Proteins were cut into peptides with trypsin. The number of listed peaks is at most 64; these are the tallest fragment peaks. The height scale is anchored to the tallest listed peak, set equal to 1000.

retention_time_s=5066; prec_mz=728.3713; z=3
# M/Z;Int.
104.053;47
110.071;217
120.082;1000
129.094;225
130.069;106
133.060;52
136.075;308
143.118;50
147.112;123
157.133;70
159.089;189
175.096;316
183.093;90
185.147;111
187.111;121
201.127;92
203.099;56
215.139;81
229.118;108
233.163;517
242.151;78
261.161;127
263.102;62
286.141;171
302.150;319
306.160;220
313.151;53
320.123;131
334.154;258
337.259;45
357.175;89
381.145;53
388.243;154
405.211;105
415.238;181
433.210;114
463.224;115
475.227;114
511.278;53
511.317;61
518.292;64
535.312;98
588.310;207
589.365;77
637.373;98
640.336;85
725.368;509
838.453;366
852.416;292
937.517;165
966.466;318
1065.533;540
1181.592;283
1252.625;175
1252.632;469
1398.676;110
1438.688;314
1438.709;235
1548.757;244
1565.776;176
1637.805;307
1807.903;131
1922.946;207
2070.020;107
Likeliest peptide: IFDGLAQWADEVIHLQDGR (very strong, 99%)
Modifications: none | Cleavages seen: 13 of 18 | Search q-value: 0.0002 | Order not shown by the fragments: A6-Q7, D10-E11, Q16-R19
Peak assignments: 475.23 -> y4+; 588.31 -> y5+; 725.37 -> y6+; 838.45 -> y7+; 937.52 -> y8+; 1181.59 -> y10+; 1252.63 -> y11+; 1438.71 -> y12+; 1637.81 -> y14+; 1807.90 -> y16+; 1922.95 -> y17+; 2070.02 -> y18+; 261.16 -> b2+; 433.21 -> b4+; 286.14 -> y5-NH3++; 1548.76 -> y13-H2O+; 233.16 -> a2+; 405.21 -> a4+; 229.12 -> int(EV); 242.15 -> int(LQ); 263.10 -> int(FD); 320.12 -> int(FDG); 357.18 -> int(LQD); 110.07 -> imm(H); 120.08 -> imm(F)